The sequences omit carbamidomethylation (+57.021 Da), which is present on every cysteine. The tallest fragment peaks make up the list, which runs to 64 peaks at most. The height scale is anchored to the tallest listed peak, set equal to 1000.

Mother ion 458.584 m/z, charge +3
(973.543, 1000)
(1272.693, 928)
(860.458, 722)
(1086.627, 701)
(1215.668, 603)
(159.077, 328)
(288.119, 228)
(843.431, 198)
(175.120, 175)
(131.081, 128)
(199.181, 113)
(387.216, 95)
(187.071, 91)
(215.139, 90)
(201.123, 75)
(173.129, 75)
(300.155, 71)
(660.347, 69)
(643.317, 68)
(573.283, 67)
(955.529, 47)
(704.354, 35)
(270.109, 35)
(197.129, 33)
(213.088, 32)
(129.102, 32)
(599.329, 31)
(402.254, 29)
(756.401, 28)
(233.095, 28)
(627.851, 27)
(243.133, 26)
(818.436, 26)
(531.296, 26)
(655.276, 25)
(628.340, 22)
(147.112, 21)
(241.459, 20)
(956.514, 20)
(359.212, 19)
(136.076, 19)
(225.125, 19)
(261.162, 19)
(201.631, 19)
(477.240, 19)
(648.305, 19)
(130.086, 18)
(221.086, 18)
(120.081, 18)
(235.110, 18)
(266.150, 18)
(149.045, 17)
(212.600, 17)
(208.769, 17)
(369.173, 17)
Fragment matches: a2 131.081, b2 159.077, IS-28 internal 173.129, y1 175.120, GE internal 187.071, IS internal 201.123, y3^2 201.631, EI-28 internal 215.139, EI-18 internal 225.125, EI internal 243.133, y4^2 266.150, b3-18 270.109, b3 288.119, GEI internal 300.155, y6^2 387.216, y3 402.254, y4 531.296, y10-18^2 599.329, y11-18^2 627.851, y11-17^2 628.340, y5-17 643.317, y5 660.347, y6-17 756.401, y7 860.458, y8-18 955.529, y8-17 956.514, y8 973.543, y9 1086.627, y10 1215.668, y11 1272.693
Possible identities: {"TGEIISIEEARR": "99%"}
Matched intensity: 87%

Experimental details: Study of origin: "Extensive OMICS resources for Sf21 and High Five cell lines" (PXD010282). Species in the dataset: Spodoptera frugiperda and Trichoplusia ni. Conditions of this sample: strain: High Five; material: cells; extract: tryptic peptides, high pH reversed-phase prefractionated; method: MaxQuant Andromeda peak list, HCD FTMS. Protease: trypsin. Note that fragments of known charge are reported as if singly charged.